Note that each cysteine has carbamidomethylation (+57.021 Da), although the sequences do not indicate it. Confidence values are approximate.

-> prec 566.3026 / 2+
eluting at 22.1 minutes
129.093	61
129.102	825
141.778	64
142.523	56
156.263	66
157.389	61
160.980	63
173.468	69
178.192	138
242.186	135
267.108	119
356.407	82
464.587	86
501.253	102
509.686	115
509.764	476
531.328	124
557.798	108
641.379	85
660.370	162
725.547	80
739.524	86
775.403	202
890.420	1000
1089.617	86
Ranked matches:
1) IKDDEIRDK: 99%
Modified residues: none
Chemical formula: C47H82N14O18
Calculated monoisotopic mass: 1130.5932 Da
Mass error: -2.2 ppm
Cleavages seen: 5 of 8
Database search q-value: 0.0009
Source protein: Mechanosensitive cation channel TMEM63B (TMEM63B, Q5T3F8)
Protein positions: 135-143
Precursor neutral mass: 1130.591 Da
Residues whose order the peaks leave open: I6-K9
Peaks accounted for: [(531.328, "y4"), (660.370, "y5"), (775.403, "y6"), (890.420, "y7"), (509.764, "y8^2+"), (242.186, "b2"), (129.102, "y1-18"), (501.253, "y8-17^2+"), (557.798, "parent-17^2+")]

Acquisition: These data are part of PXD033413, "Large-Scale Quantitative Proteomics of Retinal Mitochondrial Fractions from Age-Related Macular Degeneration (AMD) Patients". Taxon: Homo sapiens. Digestion was done with trypsin. The instrument was Orbitrap Fusion Lumos.